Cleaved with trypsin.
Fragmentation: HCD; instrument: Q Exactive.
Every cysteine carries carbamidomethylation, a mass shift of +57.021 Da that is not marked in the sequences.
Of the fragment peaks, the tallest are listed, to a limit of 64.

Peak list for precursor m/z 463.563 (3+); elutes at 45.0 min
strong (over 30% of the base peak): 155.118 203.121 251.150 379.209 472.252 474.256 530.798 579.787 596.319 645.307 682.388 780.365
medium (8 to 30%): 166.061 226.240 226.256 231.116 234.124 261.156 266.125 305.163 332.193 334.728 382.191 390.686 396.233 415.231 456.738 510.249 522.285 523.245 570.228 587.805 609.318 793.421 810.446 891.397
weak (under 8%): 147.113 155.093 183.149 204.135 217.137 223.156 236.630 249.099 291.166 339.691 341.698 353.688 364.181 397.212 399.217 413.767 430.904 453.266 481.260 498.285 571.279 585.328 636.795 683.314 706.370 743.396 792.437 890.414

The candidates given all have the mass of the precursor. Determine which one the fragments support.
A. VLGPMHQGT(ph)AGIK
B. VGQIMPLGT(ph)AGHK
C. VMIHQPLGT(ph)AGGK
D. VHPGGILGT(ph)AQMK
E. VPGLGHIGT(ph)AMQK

C, sequence VMIHQPLGT(ph)AGGK.

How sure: very high
Interpreted peaks: 147.11: y1 | 203.12: a2 | 204.14: y2 | 223.16: internal IH-28 | 231.12: b2 | 236.63: y6-98(2+) | 251.15: internal IH | 261.16: y3 | 266.13: internal HQ | 305.16: b5(2+) | 332.19: y4 | 341.70: y8-98(2+) | 353.69: b6(2+) | 379.21: internal IHQ | 382.19: internal MIH | 390.69: y8(2+) | 415.23: y5-98 | 430.90: parent-98(3+) | 453.27: a4 | 472.25: y6-98 | 474.26: y10-98(2+) | 481.26: b4 | 510.25: internal MIHQ | 523.25: y10(2+) | 530.80: y11-98(2+) | 570.23: y6 | 571.28: y11-17(2+) | 579.79: y11(2+) | 596.32: y12-98(2+) | 609.32: b5 | 636.80: y12-17(2+) | 645.31: y12(2+) | 682.39: y8-98 | 683.31: y7 | 706.37: b6 | 780.37: y8 | 810.45: y9-98 | 890.41: y9-18 | 891.40: y9-17